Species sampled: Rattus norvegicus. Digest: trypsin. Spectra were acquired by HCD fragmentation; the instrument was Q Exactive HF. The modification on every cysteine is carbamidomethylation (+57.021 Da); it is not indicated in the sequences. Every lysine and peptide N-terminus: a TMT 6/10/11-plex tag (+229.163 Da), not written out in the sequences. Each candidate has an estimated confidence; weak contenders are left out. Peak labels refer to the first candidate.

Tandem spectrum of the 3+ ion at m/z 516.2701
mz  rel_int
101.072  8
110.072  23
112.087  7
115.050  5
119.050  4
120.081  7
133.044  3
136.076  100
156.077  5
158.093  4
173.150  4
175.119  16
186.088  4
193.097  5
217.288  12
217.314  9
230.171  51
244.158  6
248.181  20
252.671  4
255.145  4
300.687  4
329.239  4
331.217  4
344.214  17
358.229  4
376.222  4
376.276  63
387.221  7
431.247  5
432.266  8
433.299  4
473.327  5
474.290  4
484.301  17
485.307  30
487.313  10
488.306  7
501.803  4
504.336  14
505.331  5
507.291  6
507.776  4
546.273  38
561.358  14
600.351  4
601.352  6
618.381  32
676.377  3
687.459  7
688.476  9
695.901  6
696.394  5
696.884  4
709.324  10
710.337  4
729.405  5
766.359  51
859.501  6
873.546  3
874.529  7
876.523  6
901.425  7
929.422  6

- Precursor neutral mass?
  The m/z less the proton mass (1.00728), all multiplied by 3, is 1545.788 Da.

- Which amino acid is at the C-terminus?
  Lysine, written K.

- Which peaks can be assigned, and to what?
  m/z 376.276: y1+ +K
m/z 504.336: y2+ +Q
m/z 252.671: y2++
m/z 561.358: y3+ +G
m/z 618.381: y4+ +G
m/z 431.247: b2+ +SN
m/z 546.273: b3+ +D
m/z 766.359: b5+ +YG
m/z 929.422: b6+ +Y
m/z 487.313: y2-NH3+
m/z 244.158: y2-NH3++
m/z 601.352: y4-NH3+
m/z 901.425: a6+
m/z 115.050: internal GG
m/z 158.093: internal GQ-CO
m/z 186.088: internal GQ
m/z 101.072: Q immonium
m/z 136.076: Y immonium
m/z 230.171: tag ion

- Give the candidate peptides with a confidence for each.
  SNDYGYGGQK (prob. 98%)

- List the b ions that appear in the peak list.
  b2, b3, b5 and b6.

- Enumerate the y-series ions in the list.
  y1, y2, y3 and y4.